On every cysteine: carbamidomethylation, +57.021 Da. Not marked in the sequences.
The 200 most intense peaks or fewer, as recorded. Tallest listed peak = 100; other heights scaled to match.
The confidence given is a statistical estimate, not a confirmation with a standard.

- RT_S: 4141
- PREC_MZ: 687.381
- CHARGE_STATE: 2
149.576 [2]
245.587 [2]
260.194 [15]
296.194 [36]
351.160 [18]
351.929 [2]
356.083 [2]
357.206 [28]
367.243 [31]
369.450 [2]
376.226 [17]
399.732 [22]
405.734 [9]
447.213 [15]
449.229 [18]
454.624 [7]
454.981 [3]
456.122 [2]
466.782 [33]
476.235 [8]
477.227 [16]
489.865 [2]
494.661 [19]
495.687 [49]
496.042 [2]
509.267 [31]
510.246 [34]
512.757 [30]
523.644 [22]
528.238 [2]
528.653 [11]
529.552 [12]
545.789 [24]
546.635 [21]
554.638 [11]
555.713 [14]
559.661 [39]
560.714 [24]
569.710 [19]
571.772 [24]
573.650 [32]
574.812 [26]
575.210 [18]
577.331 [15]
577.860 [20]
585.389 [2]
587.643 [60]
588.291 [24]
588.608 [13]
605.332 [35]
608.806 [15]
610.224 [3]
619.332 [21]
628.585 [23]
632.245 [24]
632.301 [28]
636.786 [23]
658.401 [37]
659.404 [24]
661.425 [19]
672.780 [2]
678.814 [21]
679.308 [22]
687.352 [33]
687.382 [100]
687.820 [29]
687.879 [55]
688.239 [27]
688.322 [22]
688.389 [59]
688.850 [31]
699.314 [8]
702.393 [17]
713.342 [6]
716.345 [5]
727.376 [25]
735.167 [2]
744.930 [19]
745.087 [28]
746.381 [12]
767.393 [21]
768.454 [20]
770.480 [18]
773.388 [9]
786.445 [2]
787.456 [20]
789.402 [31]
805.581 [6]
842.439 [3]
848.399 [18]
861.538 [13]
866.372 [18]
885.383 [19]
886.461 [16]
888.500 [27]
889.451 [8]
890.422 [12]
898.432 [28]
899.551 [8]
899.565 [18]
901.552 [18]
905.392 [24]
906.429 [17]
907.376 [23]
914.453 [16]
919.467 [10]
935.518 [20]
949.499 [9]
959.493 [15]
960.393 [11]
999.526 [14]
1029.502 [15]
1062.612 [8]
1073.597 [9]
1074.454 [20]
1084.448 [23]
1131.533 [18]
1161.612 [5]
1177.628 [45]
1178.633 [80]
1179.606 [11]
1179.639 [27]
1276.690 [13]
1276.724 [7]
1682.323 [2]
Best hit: PVDYIQGLLDLK
Certainty: probable, 90%
PTMs: none
Calculated mass: 1372.7602 Da
Explained intensity: 17%
Bond coverage: 10 of 11
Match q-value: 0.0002
Measured neutral mass: 1372.747 Da
Termini: one end was not made by the enzyme
Order taken from the database: L11-K12
Interpreted peaks: [(260.19, "y2"), (357.21, "y3-H2O"), (588.29, "b5"), (658.40, "y6"), (659.40, "y6 M+1"), (687.38, "prec++"), (687.88, "prec++ M+1"), (716.35, "b6"), (768.45, "y7-H2O"), (773.39, "b7"), (886.46, "b8"), (899.55, "y8"), (999.53, "b9"), (1062.61, "y9"), (1177.63, "y10"), (1276.72, "y11")]

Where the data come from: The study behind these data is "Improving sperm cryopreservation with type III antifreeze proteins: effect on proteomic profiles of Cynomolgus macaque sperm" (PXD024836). Digested with trypsin. Mass spectrometer used: timsTOF Pro.